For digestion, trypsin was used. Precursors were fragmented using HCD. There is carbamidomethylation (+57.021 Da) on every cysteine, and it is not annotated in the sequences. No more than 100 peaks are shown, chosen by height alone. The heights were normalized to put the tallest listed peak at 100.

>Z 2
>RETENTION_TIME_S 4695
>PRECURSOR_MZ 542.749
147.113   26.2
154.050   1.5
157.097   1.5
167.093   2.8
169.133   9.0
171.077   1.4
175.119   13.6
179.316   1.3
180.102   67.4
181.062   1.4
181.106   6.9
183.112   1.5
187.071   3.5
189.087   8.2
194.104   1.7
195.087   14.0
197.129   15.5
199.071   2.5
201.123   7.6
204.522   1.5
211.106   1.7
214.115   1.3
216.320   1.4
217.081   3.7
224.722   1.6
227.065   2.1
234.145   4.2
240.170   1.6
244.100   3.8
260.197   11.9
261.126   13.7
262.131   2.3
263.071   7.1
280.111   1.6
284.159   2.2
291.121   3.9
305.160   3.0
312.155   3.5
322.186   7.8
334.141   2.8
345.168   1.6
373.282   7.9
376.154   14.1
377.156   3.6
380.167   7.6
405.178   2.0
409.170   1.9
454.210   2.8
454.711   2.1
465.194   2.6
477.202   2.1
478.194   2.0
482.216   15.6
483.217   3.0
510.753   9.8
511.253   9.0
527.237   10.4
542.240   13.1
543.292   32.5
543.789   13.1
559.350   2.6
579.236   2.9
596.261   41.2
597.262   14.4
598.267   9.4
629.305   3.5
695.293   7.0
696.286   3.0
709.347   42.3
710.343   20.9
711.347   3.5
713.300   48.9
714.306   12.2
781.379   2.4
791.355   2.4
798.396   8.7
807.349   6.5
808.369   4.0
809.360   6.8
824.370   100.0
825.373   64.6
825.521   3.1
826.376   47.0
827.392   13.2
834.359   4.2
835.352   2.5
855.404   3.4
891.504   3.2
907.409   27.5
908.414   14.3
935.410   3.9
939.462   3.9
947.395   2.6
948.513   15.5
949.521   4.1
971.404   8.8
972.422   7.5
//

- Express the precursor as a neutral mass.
  First m/z − 1.00728, then × 2: 1083.483 Da.

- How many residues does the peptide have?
  Number of residues: 8.

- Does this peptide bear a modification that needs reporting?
  Yes, as follows: oxidation on M2.

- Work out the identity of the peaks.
    175.12 y1
  322.19 y2
  482.22 y3
  596.26 y4
  709.35 y5
  824.37 y6
  971.40 y7
  261.13 b2
  376.15 b3
  305.16 y2-NH3
  465.19 y3-NH3
  579.24 y4-NH3
  807.35 y6-NH3
  907.41 y7-CH4SO
  477.20 y7-H2O^2
  197.13 b2-CH4SO
  312.16 b3-CH4SO
  510.75 precursor-CH4SO^2
  262.13 b2 13C
  377.16 b3 13C
  483.22 y3 13C
  511.25 precursor-CH4SO^2 13C
  597.26 y4 13C
  598.27 y4 13C2
  825.37 y6 13C
  826.38 y6 13C2
  908.41 y7-CH4SO 13C

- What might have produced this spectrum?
  LM[Oxidation]DLNCFR
Assignment confidence: 99%
Probable second peptide in the scan: HGNAFADLIK/2 at m/z 543.29, with y1 147.11, b2 195.09, y2 260.20, y3 373.28, b4 380.17, b5 527.24, b7 713.30, b9 939.46, y9 948.51